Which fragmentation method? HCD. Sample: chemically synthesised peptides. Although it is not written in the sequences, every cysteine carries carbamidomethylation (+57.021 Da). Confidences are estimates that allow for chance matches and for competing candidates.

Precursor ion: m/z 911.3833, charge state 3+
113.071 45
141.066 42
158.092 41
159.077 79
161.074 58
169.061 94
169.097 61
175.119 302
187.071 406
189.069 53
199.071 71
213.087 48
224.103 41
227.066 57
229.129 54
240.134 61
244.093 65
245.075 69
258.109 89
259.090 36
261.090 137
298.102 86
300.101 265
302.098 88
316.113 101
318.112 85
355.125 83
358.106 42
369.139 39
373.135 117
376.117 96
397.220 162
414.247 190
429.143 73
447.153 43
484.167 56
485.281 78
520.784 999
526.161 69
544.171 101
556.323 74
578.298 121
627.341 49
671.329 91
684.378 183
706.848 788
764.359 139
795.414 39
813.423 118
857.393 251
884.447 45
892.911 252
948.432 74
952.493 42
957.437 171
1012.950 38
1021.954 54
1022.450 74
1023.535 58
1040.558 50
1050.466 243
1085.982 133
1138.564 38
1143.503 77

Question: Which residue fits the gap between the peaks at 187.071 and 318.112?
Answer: Spacing 131.041 -> methionine (M), residue mass 131.040.

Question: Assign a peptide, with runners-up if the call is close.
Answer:
  EGMEDAGEEAGEDAGEDAREGAAAPAAR | secure, 99%

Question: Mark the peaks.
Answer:
175.119  y1
414.247  y4
485.281  y5
556.323  y6
684.378  y8
813.423  y9
1040.558  y11
520.784  y11^2
578.298  y12^2
671.329  y14^2
706.848  y15^2
764.359  y16^2
857.393  y18^2
892.911  y19^2
957.437  y20^2
1021.954  y21^2
1050.466  y22^2
1085.982  y23^2
1143.503  y24^2
187.071  b2
318.112  b3
447.153  b4
158.092  y1-NH3
229.129  y2-NH3
397.220  y4-NH3
795.414  y9-H2O
952.493  y10-NH3
1023.535  y11-NH3
1138.564  y12-NH3
948.432  y20-H2O^2
1012.950  y21-H2O^2
169.061  b2-H2O
300.101  b3-H2O
429.143  b4-H2O
544.171  b5-H2O
159.077  a2
161.074  GM-CO internal
169.097  AP internal
189.069  GM internal
227.066  ED-H2O internal
240.134  AAP internal
244.093  DAG internal
245.075  ED internal
258.109  AGE internal
261.090  ME internal
298.102  EDA-H2O internal
302.098  GED internal
316.113  EDA internal
358.106  MED-H2O internal
373.135  EDAG internal
376.117  MED internal
1022.450  y21^2 isotope

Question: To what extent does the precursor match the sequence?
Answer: Taking 911.3827 as the calculated m/z, the error equals +0.6 ppm.

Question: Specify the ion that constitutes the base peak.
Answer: Peak m/z 520.784 -> y11^2: the last 11 residues (AREGAAAPAAR), charge 2+.